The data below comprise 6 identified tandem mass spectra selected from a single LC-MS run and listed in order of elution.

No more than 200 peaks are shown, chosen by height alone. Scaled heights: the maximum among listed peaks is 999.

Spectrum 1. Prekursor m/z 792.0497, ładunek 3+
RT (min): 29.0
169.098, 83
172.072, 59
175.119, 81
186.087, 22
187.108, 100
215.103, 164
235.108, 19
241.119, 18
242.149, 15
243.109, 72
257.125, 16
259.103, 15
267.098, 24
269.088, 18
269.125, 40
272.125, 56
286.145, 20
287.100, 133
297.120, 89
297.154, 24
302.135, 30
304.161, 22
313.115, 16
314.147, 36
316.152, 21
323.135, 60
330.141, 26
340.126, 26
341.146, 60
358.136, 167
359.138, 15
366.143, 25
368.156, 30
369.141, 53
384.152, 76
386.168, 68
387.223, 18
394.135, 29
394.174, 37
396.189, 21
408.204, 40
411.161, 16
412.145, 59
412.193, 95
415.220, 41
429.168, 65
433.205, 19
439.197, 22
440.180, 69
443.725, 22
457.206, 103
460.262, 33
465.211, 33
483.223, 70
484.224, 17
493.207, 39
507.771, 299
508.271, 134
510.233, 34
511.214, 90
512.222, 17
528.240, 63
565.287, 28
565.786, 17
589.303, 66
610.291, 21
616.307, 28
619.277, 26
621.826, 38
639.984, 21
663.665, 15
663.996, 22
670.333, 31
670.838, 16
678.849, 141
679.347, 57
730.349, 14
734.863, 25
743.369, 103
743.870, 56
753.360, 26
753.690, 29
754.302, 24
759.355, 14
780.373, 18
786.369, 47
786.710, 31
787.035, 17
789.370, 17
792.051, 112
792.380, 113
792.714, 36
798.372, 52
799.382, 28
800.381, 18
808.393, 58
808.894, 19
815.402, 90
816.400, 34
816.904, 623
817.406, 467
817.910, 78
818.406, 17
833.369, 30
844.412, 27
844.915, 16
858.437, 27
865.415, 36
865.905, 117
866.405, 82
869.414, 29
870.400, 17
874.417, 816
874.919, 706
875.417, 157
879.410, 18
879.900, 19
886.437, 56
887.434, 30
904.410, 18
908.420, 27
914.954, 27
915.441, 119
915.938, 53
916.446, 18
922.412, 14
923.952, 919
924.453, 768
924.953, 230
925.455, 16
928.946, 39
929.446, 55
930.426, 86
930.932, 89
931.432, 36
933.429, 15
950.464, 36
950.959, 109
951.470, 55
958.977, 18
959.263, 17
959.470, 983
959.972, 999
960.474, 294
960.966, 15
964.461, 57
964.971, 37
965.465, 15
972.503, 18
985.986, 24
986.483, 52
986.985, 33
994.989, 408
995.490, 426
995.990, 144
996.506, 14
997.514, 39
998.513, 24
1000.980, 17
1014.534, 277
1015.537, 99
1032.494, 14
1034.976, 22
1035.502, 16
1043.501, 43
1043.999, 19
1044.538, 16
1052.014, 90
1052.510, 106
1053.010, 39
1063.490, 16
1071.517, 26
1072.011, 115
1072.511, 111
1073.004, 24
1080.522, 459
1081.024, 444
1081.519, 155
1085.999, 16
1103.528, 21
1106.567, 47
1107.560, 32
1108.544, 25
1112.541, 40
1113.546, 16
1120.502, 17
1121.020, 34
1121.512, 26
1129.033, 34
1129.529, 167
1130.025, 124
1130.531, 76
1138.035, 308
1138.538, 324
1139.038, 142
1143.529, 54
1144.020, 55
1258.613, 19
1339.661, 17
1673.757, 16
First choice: VDGNAAVDFENIDKAPEERER
Posterior probability: 0.99
Other possibilities: none close
Formula: C99H156N30O38
Theoretical neutral mass: 2373.1197 Da
Error: +3.2 ppm
Protein's organism: Anaerostipes caccae
Observed mass: 2373.127 Da
Peaks accounted for: 169.098 is internal AP | 172.072 is internal GN | 175.119 is y1+ | 186.087 is internal NA | 187.108 is a2+ | 215.103 is b2+ | 242.149 is internal AAV | 243.109 is internal GNA | 257.125 is internal NAA | 272.125 is b3+ | 287.100 is internal DGN | 304.161 is y2+ | 314.147 is internal GNAA | 358.136 is internal DGNA | 359.138 is internal DGNA 13C | 368.156 is b4-H2O+ | 369.141 is b4-NH3+ | 386.168 is b4+ | 408.204 is y6++ | 439.197 is b5-H2O+ | 440.180 is b5-NH3+ | 443.725 is y7++ | 457.206 is b5+ | 460.262 is y3+ | 507.771 is y8++ | 508.271 is y8++ 13C | 510.233 is b6-H2O+ | 511.214 is b6-NH3+ | 512.222 is b6-NH3+ 13C | 528.240 is b6+ | 565.287 is y9++ | 565.786 is y9++ 13C | 589.303 is y4+ | 621.826 is y10++ | 670.333 is y11-NH3++ | 670.838 is y11-NH3++ 13C | 678.849 is y11++ | 679.347 is y11++ 13C | 734.863 is y12-NH3++ | 743.369 is y12++ | 743.870 is y12++ 13C | 780.373 is b15++ | 786.369 is prec-NH3+++ | 786.710 is prec-NH3+++ 13C | 792.051 is prec+++ | 792.380 is prec+++ 13C | 792.714 is prec+++ 13C2 | 798.372 is y6-NH3+ | 799.382 is y6-NH3+ 13C | 800.381 is y6-NH3+ 13C2 | 808.393 is y13-NH3++ | 808.894 is y13-NH3++ 13C | 815.402 is y6+ | 816.400 is y6+ 13C | 816.904 is y13++ | 817.406 is y13++ 13C | 817.910 is y13++ 13C2 | 818.406 is y13++ 13C3 | 865.415 is y14-H2O++ | 865.905 is y14-NH3++ | 866.405 is y14-NH3++ 13C | 869.414 is y7-NH3+ | 874.417 is y14++ | 874.919 is y14++ 13C | 875.417 is y14++ 13C2 | 886.437 is y7+ | 887.434 is y7+ 13C | 914.954 is y15-H2O++ | 915.441 is y15-NH3++ | 915.938 is y15-NH3++ 13C | 916.446 is y15-NH3++ 13C2 | 923.952 is y15++ | 924.453 is y15++ 13C | 924.953 is y15++ 13C2 | 925.455 is y15++ 13C3 | 950.464 is y16-H2O++ | 950.959 is y16-NH3++ | 959.470 is y16++ | 959.972 is y16++ 13C | 960.474 is y16++ 13C2 | 985.986 is y17-H2O++ | 986.483 is y17-NH3++ | 986.985 is y17-NH3++ 13C | 994.989 is y17++ | 995.490 is y17++ 13C | 995.990 is y17++ 13C2 | 997.514 is y8-NH3+ | 998.513 is y8-NH3+ 13C | 1014.534 is y8+ | 1015.537 is y8+ 13C | 1043.501 is y18-NH3++ | 1043.999 is y18-NH3++ 13C | 1052.014 is y18++ | 1052.510 is y18++ 13C | 1053.010 is y18++ 13C2 | 1071.517 is y19-H2O++ | 1072.011 is y19-NH3++ | 1072.511 is y19-NH3++ 13C | 1073.004 is y19-NH3++ 13C2 | 1080.522 is y19++ | 1081.024 is y19++ 13C | 1081.519 is y19++ 13C2 | 1112.541 is y9-NH3+ | 1113.546 is y9-NH3+ 13C | 1129.033 is y20-H2O++ | 1129.529 is y20-NH3++ | 1130.025 is y20-NH3++ 13C | 1130.531 is y20-NH3++ 13C2 | 1138.035 is y20++ | 1138.538 is y20++ 13C | 1139.038 is y20++ 13C2 | 1339.661 is y11-NH3+

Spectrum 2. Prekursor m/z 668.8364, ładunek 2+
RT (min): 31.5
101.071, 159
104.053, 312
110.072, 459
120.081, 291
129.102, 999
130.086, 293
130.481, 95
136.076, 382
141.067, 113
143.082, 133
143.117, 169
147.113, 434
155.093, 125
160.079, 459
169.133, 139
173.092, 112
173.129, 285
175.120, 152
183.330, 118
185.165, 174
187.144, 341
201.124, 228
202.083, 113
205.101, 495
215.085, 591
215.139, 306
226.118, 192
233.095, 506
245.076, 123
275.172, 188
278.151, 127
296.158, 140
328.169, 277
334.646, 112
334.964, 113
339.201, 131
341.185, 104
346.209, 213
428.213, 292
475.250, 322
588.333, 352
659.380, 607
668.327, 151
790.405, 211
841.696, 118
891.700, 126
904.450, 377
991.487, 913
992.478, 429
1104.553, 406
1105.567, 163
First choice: MTISNMAIEAGAK
Posterior probability: 0.99
Other possibilities: none close
Formula: C55H97N15O19S2
Theoretical neutral mass: 1335.6527 Da
Error: +4.2 ppm
Protein's organism: Anaerostipes caccae
Observed mass: 1335.658 Da
Peaks accounted for: 104.053 is M immonium | 129.102 is y1-H2O+ | 130.086 is y1-NH3+ | 147.113 is y1+ | 187.144 is internal TI-CO | 201.124 is y2-NH3+ | 202.083 is internal SN | 205.101 is a2+ | 215.085 is b2-H2O+ | 215.139 is internal TI | 233.095 is b2+ | 275.172 is y3+ | 328.169 is b3-H2O+ | 346.209 is y4+ | 475.250 is y5+ | 588.333 is y6+ | 659.380 is y7+ | 790.405 is y8+ | 904.450 is y9+ | 991.487 is y10+ | 1104.553 is y11+

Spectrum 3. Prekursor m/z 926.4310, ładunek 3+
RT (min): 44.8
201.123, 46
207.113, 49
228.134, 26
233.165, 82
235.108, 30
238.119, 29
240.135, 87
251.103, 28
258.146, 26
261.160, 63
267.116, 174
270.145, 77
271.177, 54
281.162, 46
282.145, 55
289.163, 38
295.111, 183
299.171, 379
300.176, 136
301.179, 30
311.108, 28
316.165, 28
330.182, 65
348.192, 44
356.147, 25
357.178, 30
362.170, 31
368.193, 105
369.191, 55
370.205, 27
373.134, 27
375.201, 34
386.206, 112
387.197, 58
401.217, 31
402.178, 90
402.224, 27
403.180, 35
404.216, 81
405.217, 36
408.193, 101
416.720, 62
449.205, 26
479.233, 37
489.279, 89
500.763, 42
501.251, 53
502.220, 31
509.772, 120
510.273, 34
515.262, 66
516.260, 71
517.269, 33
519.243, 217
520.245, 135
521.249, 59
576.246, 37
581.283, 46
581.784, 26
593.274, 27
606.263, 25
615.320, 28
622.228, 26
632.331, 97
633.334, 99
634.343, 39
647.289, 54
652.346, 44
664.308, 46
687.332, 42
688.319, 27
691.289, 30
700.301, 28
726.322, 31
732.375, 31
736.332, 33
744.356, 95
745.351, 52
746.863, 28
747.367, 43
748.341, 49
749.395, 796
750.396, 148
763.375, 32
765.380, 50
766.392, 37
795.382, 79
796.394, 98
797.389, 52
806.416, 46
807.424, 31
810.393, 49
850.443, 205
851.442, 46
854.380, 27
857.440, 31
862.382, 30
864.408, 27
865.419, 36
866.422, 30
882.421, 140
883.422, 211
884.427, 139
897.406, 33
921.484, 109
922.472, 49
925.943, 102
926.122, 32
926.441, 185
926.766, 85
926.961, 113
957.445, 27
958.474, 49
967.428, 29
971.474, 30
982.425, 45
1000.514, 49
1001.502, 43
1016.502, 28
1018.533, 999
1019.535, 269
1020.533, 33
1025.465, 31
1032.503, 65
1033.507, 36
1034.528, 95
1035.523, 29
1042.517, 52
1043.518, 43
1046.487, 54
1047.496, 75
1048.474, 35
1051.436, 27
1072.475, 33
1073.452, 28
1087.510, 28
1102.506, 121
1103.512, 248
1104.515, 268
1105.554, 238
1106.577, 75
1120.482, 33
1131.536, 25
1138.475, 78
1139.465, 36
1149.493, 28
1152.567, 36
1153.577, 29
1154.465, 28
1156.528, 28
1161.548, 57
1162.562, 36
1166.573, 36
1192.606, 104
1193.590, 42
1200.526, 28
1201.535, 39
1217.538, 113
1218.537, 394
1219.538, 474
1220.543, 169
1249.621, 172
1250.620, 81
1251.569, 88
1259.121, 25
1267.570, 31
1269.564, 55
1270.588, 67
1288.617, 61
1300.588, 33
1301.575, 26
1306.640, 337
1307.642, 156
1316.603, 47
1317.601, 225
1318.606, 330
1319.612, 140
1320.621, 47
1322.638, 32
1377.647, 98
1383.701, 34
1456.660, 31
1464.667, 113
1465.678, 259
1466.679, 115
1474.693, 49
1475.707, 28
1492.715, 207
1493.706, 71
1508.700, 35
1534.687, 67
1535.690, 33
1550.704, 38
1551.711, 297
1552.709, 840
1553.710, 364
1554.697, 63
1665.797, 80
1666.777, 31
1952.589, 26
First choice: MYIANATGC(+57.02)SSIW(+15.99)GGSSPATPYTVNR
Posterior probability: 0.99
Other possibilities: none close
Formula: C119H181N33O40S2
Theoretical neutral mass: 2776.2585 Da
Error: +4.6 ppm
Protein's organism: Anaerostipes caccae
Observed mass: 2776.271 Da
Peaks accounted for: 267.116 is a2+ | 270.145 is internal PAT | 289.163 is y2+ | 295.111 is b2+ | 299.171 is internal IAN | 300.176 is internal IAN 13C | 301.179 is internal IAN 13C2 | 348.192 is internal YIA | 357.178 is internal SPAT | 362.170 is internal TPY | 375.201 is y6++ | 408.193 is b3+ | 416.720 is y7-H2O++ | 479.233 is b4+ | 489.279 is y4+ | 500.763 is y9-H2O++ | 501.251 is y9-NH3++ | 509.772 is y9++ | 510.273 is y9++ 13C | 576.246 is b5-NH3+ | 593.274 is b5+ | 647.289 is b6-NH3+ | 652.346 is y5+ | 664.308 is b6+ | 732.375 is y6-NH3+ | 748.341 is b7-NH3+ | 749.395 is y6+ | 750.396 is y6+ 13C | 850.443 is y7+ | 851.442 is y7+ 13C | 921.484 is y8+ | 1000.514 is y9-H2O+ | 1001.502 is y9-NH3+ | 1018.533 is y9+ | 1019.535 is y9+ 13C | 1020.533 is y9+ 13C2 | 1048.474 is y20-H2O++ | 1051.436 is b10-H2O+ | 1105.554 is y10+ | 1138.475 is b11-H2O+ | 1192.606 is y11+ | 1249.621 is y12+ | 1250.620 is y12+ 13C | 1269.564 is b12+ | 1288.617 is y13-H2O+ | 1306.640 is y13+ | 1307.642 is y13+ 13C | 1508.700 is y14+

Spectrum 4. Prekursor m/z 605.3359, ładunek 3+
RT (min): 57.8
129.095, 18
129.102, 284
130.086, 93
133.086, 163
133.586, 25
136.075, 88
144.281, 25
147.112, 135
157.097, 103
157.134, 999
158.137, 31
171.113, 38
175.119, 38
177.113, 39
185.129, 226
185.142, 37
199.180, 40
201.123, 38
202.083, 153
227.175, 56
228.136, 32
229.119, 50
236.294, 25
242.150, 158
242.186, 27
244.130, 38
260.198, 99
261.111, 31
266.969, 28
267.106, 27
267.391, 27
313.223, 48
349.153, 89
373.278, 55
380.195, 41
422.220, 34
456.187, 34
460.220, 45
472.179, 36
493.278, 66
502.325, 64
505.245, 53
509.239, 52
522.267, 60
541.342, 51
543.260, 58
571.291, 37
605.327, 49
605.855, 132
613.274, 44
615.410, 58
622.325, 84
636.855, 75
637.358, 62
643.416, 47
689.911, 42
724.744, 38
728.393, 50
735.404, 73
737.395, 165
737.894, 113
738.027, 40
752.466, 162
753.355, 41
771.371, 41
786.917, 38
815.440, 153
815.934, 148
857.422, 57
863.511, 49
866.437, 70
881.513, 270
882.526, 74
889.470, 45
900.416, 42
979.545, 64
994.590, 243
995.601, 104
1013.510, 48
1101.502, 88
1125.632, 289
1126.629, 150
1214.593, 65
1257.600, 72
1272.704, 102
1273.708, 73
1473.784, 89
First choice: AIGVSNFMIEHLEILK
Posterior probability: 0.99
Other possibilities: none close
Formula: C83H136N20O23S
Theoretical neutral mass: 1812.9808 Da
Error: +2.8 ppm
Protein's organism: Anaerostipes caccae
Observed mass: 1812.986 Da
Peaks accounted for: 129.102 is y1-H2O+ | 130.086 is y1-NH3+ | 147.112 is y1+ | 157.097 is internal GV | 157.134 is a2+ | 158.137 is a2+ 13C | 171.113 is internal IG | 185.129 is b2+ | 199.180 is internal IL-CO | 202.083 is internal SN | 227.175 is internal IL | 242.150 is b3+ | 242.186 is y2-H2O+ | 244.130 is internal GVS | 260.198 is y2+ | 349.153 is internal SNF | 373.278 is y3+ | 380.195 is internal IEH | 493.278 is internal IEHL | 502.325 is y4+ | 509.239 is internal EHLE | 615.410 is y5+ | 636.855 is y10++ | 637.358 is y10++ 13C | 728.393 is y12-H2O++ | 737.395 is y12++ | 737.894 is y12++ 13C | 752.466 is y6+ | 786.917 is y13++ | 815.440 is y14++ | 863.511 is y7-H2O+ | 881.513 is y7+ | 994.590 is y8+ | 995.601 is y8+ 13C | 1125.632 is y9+ | 1126.629 is y9+ 13C | 1272.704 is y10+ | 1273.708 is y10+ 13C | 1473.784 is y12+

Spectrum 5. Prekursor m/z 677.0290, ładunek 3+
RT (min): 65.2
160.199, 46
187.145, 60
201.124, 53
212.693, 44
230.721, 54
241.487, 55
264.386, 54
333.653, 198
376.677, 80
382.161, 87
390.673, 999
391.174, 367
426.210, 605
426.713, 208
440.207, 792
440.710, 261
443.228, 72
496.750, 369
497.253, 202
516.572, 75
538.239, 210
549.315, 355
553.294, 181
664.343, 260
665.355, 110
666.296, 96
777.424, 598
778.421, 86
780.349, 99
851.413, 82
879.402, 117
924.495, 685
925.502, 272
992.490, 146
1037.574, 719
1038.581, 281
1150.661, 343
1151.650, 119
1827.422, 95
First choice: DREHQNVLLFIDNIFR
Posterior probability: 0.99
Other possibilities: none close
Formula: C91H141N27O26
Theoretical neutral mass: 2028.0541 Da
Error: +5.4 ppm
Protein's organism: Anaerostipes caccae
Observed mass: 2028.065 Da
Peaks accounted for: 333.653 is b5++ | 382.161 is b6-NH3++ | 390.673 is b6++ | 391.174 is b6++ 13C | 440.207 is b7++ | 440.710 is b7++ 13C | 496.750 is b8++ | 497.253 is b8++ 13C | 538.239 is b4+ | 549.315 is y4+ | 553.294 is b9++ | 664.343 is y5+ | 666.296 is b5+ | 777.424 is y6+ | 778.421 is y6+ 13C | 780.349 is b6+ | 851.413 is a7+ | 879.402 is b7+ | 924.495 is y7+ | 925.502 is y7+ 13C | 992.490 is b8+ | 1037.574 is y8+ | 1038.581 is y8+ 13C | 1150.661 is y9+

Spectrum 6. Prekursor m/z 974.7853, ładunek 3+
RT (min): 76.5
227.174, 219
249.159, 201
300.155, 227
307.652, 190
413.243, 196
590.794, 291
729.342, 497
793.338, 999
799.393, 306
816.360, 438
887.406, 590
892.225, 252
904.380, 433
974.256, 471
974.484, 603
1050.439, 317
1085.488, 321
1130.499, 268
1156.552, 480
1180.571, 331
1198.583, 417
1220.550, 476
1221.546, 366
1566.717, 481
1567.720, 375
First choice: EGGC(+57.02)LADIAPTLIEMMGLEQPEDM(+15.99)TGK
Posterior probability: 0.90
Other possibilities: none close
Formula: C121H200N30O45S4
Theoretical neutral mass: 2921.3167 Da
Error: +6.0 ppm
Protein's organism: Anaerostipes caccae
Observed mass: 2921.334 Da
Peaks accounted for: 227.174 is internal LI | 300.155 is internal LAD | 413.243 is internal LADI | 729.342 is y7-CH4SO+ | 793.338 is y7+ | 816.360 is b8+ | 887.406 is b9+ | 904.380 is y8-NH3+ | 1050.439 is y9+ | 1085.488 is b11+ | 1156.552 is y11-CH4SO+ | 1180.571 is b12-H2O+ | 1198.583 is b12+ | 1220.550 is y11+ | 1221.546 is y11+ 13C

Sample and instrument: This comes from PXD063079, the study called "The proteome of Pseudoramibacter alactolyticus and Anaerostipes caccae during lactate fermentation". The study covers Anaerostipes caccae and Pseudoramibacter alactolyticus. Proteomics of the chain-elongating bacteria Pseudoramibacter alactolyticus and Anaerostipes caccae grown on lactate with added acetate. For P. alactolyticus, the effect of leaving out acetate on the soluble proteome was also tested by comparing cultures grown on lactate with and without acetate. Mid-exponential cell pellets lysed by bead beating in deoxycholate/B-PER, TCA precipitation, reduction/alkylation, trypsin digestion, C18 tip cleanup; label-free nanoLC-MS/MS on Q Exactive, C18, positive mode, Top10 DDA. The sample: material: cells; time: mid-exponential phase. The protein sample was treated with trypsin for digestion. Acquisition: HCD on Q Exactive.